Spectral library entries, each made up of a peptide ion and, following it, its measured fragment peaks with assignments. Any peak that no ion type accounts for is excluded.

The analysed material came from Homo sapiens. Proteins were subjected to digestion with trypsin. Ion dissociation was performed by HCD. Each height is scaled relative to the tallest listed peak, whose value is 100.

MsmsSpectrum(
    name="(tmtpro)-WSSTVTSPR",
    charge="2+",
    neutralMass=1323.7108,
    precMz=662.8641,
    mz=[112.087, 158.092, 175.119, 255.145, 272.172, 305.216, 342.177, 359.204, 460.251, 463.301, 491.296, 559.320, 578.323, 665.358, 747.396, 748.396, 766.406, 834.431, 847.462, 865.477, 966.523],
    intensity=[15.4, 16.9, 48.2, 100.0, 50.5, 62.2, 21.8, 20.4, 13.1, 23.6, 31.1, 14.6, 23.1, 17.3, 21.7, 33.6, 51.7, 58.5, 13.2, 26.4, 24.6],
    label=["Imm-R-NH3", "y1-NH3", "y1", "y2-NH3", "y2", "tag ion", "y3-NH3", "y3", "y4", "a1", "b1", "y5", "b2", "b3", "y7", "b4-H2O", "b4", "y8", "b5-H2O", "b5", "b6"]
)
Match confidence: 99%

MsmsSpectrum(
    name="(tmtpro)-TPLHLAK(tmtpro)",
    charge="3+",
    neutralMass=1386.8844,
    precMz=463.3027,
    mz=[110.071, 223.155, 251.150, 305.215, 348.204, 377.233, 378.268, 386.755, 406.263, 433.775, 451.321, 485.305, 491.823, 503.317, 522.358, 588.405, 616.400, 635.442, 725.463, 753.461, 772.501],
    intensity=[100.0, 5.1, 4.9, 3.0, 1.7, 10.3, 1.1, 3.7, 23.0, 1.3, 11.9, 1.4, 1.1, 1.2, 31.6, 16.7, 56.1, 17.2, 1.3, 2.8, 2.3],
    label=["Imm-H", "int(LH-CO)", "int(LH)", "tag ion", "int(PLH)", "b4^2+", "a1", "y4^2+", "b1", "b5^2+", "y1", "b2-H2O", "y6^2+", "b2", "y2", "a3", "b3", "y3", "a4", "b4", "y4"]
)
Match confidence: 99%

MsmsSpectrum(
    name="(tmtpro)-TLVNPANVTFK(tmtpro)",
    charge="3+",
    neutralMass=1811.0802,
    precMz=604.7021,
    mz=[120.081, 141.102, 169.097, 186.124, 201.123, 212.103, 214.118, 283.140, 297.156, 305.215, 315.166, 382.208, 397.183, 406.263, 451.321, 491.353, 501.337, 519.347, 590.421, 598.389, 618.415, 681.428, 699.437, 704.463, 715.432, 732.458, 798.505, 829.511, 872.553, 895.522, 900.548, 912.548, 1014.590],
    intensity=[3.8, 6.8, 9.4, 6.5, 1.3, 2.8, 7.0, 22.2, 1.6, 3.4, 1.1, 2.3, 1.8, 10.8, 25.6, 3.0, 2.5, 34.6, 4.0, 28.7, 36.6, 1.5, 34.2, 6.1, 1.5, 100.0, 5.4, 1.5, 1.1, 1.3, 4.2, 7.0, 2.4],
    label=["Imm-F", "int(PA-CO)", "int(PA)", "int(VN-CO)", "int(VT)", "int(NP)", "int(VN)", "int(NPA)", "int(NVT-H2O)", "tag ion", "int(NVT)", "int(VNPA)", "int(NPAN)", "b1", "y1", "a2", "b2-H2O", "b2", "a3", "y2", "b3", "y3-H2O", "y3", "a4", "b4-NH3", "b4", "y4", "b5", "a6", "y5-NH3", "b6", "y5", "b7"]
)
Match confidence: 99%

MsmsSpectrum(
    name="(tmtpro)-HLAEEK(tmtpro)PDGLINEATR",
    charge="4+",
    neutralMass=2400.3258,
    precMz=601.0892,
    mz=[110.071, 158.092, 175.119, 213.087, 221.641, 270.108, 278.183, 305.215, 313.701, 347.204, 378.223, 383.192, 414.279, 439.599, 442.274, 442.744, 476.245, 555.356, 562.351, 590.289, 626.394, 658.894, 691.398, 703.372, 755.440, 759.432, 762.430, 873.477, 884.483, 888.476, 988.502, 1085.555],
    intensity=[27.0, 6.4, 31.7, 10.9, 24.4, 16.2, 31.1, 41.8, 25.3, 12.7, 20.0, 5.7, 13.2, 17.0, 100.0, 18.2, 7.5, 17.8, 9.7, 41.0, 8.5, 27.6, 8.2, 25.3, 7.9, 7.2, 7.6, 38.0, 6.1, 8.4, 16.6, 43.4],
    label=["Imm-H", "y1-NH3", "y1", "int(PD)", "b1^2+", "int(PDG)", "b2^2+", "tag ion", "b3^2+", "y3", "b4^2+", "int(PDGL)", "a1", "b6^3+", "b1", "b5^2+", "y4", "b2", "int(EK(tmtpro))", "y5", "b3", "b6^2+", "int(EEK(tmtpro))", "y6", "b4", "y11^2+", "int(AEEK(tmtpro))", "y8", "b5", "y13^2+", "y9", "y10"]
)
Match confidence: 99%